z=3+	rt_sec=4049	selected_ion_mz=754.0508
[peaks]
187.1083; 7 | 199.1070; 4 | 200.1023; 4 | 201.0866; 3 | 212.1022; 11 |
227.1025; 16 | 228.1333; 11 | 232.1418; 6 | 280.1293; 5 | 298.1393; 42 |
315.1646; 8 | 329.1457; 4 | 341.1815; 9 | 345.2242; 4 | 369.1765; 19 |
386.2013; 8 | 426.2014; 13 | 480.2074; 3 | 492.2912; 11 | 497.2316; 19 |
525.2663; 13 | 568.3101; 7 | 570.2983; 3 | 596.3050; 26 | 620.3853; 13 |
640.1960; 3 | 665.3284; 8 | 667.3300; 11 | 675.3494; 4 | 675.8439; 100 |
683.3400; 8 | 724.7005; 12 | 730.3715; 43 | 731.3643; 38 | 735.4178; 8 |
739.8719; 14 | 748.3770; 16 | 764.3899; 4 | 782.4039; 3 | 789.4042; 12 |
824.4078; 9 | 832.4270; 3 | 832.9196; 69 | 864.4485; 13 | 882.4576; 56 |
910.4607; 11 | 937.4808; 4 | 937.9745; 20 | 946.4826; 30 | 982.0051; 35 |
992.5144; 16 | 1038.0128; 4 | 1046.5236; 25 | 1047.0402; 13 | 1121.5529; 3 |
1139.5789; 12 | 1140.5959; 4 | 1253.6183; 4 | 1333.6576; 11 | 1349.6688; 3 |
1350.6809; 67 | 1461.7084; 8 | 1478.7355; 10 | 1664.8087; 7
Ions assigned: y11 2+ = 675.8439 | y14 2+ = 832.9196 | y11 = 1350.6809 | y15 2+ = 882.4576 | y19 3+ = 730.3715 | b3 = 298.1393 | y12-NH3 2+ = 731.3643 | y17 2+ = 982.0051 | y16 2+ = 946.4826 | b6 = 596.3050 | y18 2+ = 1046.5236 | y16-NH3 2+ = 937.9745 | b4 = 369.1765 | b5 = 497.2316 | p-NH3 3+ = 748.3770 | y8 = 992.5144 | int(PE) = 227.1025 | y12 2+ = 739.8719 | y7 = 864.4485 | y5 = 620.3853 | int(PEAQV) = 525.2663 | y9 = 1139.5789 | y13 2+ = 789.4042 | b9 = 910.4607 | int(PN) = 212.1022 | y4 = 492.2912 | int(QV) = 228.1333 | y11-NH3 = 1333.6576 | y11-NH3 2+ = 667.3300 | y12 = 1478.7355 | a4 = 341.1815 | y14-NH3 2+ = 824.4078 | y6 = 735.4178 | int(QVS) = 315.1646 | b7-H2O = 665.3284 | b7 = 683.3400 | y12-NH3 = 1461.7084 | int(AQVS) = 386.2013 | a6 = 568.3101 | int(VS) = 187.1083 | y2 = 232.1418 | b3-H2O = 280.1293 | int(AQ) = 200.1023 | y16-H2O 2+ = 937.4808 | b8-H2O = 764.3899 | int(PE-CO) = 199.1070 | y10 = 1253.6183 | y18-NH3 2+ = 1038.0128 | int(EAQ) = 329.1457 | y3 = 345.2242 | int(EA) = 201.0866 | b5-NH3 = 480.2074 | b8 = 782.4039 | b11 = 1121.5529 | y9 2+ = 570.2983
Peptide matches:
1. APEAQVSVQPNFQQ(deam)DKFLGR [high, 95%]
PTMs: deamidation on Q14; Chemical formula: C100H154N28O32; Theoretical neutral mass: 2259.1284 Da; Mass error: +1.0 ppm; Explained intensity: 94%; Cleavages seen: 18 of 19; Protein: Prostaglandin-H2 D-isomerase (PTGDS, P41222); Residues: 23-42

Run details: Organism: Homo sapiens. Sample conditions: material: cerebrospinal fluid microvesicles. The method of fragmentation was HCD.